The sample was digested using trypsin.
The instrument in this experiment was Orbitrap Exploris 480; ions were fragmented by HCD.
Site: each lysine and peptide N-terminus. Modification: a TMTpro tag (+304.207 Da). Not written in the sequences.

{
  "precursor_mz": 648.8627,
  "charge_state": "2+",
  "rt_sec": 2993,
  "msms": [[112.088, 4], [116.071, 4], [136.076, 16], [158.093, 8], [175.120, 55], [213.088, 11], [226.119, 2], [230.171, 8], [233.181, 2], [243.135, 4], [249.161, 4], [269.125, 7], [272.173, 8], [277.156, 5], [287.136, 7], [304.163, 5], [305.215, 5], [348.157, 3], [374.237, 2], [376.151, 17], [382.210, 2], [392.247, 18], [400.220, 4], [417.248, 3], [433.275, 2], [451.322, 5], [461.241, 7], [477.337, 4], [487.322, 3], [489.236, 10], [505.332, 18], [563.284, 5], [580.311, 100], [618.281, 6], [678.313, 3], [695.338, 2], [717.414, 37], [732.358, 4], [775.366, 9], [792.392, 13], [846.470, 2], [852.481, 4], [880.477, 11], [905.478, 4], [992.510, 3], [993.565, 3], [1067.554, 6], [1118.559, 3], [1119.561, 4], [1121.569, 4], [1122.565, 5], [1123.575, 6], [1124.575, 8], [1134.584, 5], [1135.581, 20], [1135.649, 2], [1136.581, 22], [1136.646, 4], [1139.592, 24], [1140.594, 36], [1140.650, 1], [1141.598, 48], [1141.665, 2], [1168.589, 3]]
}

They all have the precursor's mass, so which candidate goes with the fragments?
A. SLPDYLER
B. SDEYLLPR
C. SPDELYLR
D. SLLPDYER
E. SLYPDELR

A = SLPDYLER. In terms of matched b and y ions, the counts are 12 for A, 4 for B, 3 for C, 7 for D and 7 for E.

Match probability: 0.99
Annotation: y(4)+ at 580.311 | y(1)+ at 175.120 | b(4)+ at 717.414 | b(2)+ at 505.332 | b(1)+ at 392.247 | int. PDY at 376.151 | imm(Y) at 136.076 | y(6)+ at 792.392 | int. PD at 213.088 | b(5)+ at 880.477 | int. LPDY at 489.236 | y(6)-NH3+ at 775.366 | y(1)-NH3+ at 158.093 | y(2)-NH3+ at 287.136 | int. PDYLE at 618.281 | y(4)-NH3+ at 563.284 | y(2)+ at 304.163 | int. YL at 277.156 | whole tag at 305.215 | a(5)+ at 852.481 | imm(R-NH3) at 112.088 | y(3)-NH3+ at 400.220 | int. YL-CO at 249.161 | a(2)+ at 477.337 | y(7)+ at 905.478 | int. LE at 243.135 | b(6)+ at 993.565 | y(5)-NH3+ at 678.313 | y(3)+ at 417.248 | b(2)-H2O+ at 487.322 | y(5)+ at 695.338